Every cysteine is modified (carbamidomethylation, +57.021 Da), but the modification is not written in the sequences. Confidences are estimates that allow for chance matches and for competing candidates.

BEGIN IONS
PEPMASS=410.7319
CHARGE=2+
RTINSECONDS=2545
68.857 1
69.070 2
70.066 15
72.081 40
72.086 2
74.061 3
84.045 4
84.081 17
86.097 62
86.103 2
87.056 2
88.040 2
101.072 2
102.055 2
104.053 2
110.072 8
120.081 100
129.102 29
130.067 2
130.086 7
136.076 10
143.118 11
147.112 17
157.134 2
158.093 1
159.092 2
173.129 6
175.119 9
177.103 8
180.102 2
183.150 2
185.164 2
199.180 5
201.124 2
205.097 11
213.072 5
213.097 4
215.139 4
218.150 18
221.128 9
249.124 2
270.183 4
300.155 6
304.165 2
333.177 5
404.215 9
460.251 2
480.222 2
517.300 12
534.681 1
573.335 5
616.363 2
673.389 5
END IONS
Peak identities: imm. F = 120.081 | imm. L/I = 86.097 | imm. V = 72.081 | y1-H2O = 129.102 | y2 = 218.150 | imm. K-NH3 = 84.081 | y1 = 147.112 | y5 = 517.300 | b2 = 205.097 | y4 = 404.215 | a2 = 177.103 | y1-NH3 = 130.086 | LAD internal = 300.155 | y3 = 333.177 | y7 = 673.389 | GVL internal = 270.183 | y2-NH3 = 201.124 | b3 = 304.165 | y6 = 616.363 | imm. D = 88.040
Top candidate: FGVLADAK
ID confidence: firm
PTMs: none
Formula: C38H61N9O11
Calculated monoisotopic mass: 819.4491 Da
Error: +0.2 ppm
Share of listed intensity explained: 73%
Backbone bonds with an ion: 7 of 7
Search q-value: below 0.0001
Taxon: Dreissena polymorpha
Order taken from the database: none

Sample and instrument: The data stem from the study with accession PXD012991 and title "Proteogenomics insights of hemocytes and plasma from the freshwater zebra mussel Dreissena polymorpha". Sample: Dreissena polymorpha. The protease here was trypsin. The peptides were measured on Q Exactive.